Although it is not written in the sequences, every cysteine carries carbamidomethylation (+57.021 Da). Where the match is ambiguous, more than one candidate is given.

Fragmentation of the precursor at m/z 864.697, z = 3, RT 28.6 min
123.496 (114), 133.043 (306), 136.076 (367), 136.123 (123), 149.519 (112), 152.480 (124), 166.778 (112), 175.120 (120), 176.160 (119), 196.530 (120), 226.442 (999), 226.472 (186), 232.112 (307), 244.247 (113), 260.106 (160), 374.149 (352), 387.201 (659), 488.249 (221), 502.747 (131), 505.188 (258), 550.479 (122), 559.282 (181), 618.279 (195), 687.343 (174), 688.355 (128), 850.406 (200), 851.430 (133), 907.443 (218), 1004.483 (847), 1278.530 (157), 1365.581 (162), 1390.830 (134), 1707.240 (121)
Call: CVNMIGTYQCSCNPGYQATPDR, probability 99%
Mods: only the fixed ones
Formula: C105H162N32O37S4
Theoretical neutral mass: 2591.0661 Da
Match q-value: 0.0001
Source protein: Fibrillin-2 (FBN2, P35556)
Species: Homo sapiens
Observed mass: 2591.069 Da
Annotation: 133.043 a1 | 136.076 Y immonium | 175.120 y1 | 232.112 a2 | 260.106 b2 | 374.149 b3 | 387.201 y3 | 488.249 y4 | 502.747 y9²⁺ | 505.188 b4 | 559.282 y5 | 618.279 b5 | 687.343 y6 | 850.406 y7 | 907.443 y8 | 1004.483 y9 | 1278.530 y11 | 1365.581 y12

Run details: The sample analysed here came from Homo sapiens. Experimental condition: material: decellularized placental extracellular matrix. enzyme=trypsin. The measurements were made on Orbitrap Exploris 480.